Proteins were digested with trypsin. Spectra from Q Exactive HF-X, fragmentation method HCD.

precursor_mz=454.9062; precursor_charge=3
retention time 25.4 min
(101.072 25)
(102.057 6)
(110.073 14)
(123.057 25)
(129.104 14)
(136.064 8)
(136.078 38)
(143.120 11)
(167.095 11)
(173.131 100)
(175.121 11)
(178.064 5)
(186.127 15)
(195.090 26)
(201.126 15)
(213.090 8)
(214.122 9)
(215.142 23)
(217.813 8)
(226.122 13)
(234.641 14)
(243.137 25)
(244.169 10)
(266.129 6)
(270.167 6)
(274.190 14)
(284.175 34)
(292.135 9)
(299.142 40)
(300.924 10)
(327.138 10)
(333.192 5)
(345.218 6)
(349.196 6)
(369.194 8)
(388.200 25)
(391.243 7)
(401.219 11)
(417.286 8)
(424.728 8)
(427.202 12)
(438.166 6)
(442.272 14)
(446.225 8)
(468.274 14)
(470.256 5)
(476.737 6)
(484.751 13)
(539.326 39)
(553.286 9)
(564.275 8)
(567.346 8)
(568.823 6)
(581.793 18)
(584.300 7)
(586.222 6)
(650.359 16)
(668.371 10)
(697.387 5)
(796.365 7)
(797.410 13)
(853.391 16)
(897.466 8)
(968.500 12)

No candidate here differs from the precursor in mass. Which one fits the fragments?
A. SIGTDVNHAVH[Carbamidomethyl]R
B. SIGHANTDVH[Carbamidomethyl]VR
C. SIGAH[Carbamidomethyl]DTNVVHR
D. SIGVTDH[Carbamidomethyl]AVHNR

Option B. b and y ions matched: 7 for A, 13 for B, 7 for C and 4 for D.

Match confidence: fairly confident
Marked peaks: 173.131 = a_2, 284.175 = y_4^2+, 388.200 = y_10^3+, 581.793 = y_10^2+, 201.126 = b_2, 274.190 = y_2, 110.073 = immonium H, 468.274 = y_3, 234.641 = y_3^2+, 484.751 = y_8^2+, 968.500 = y_8, 175.121 = y_1, 553.286 = y_9^2+, 567.346 = y_4, 369.194 = y_9^3+, 897.466 = y_7, 796.365 = b_8, 266.129 = int. GHA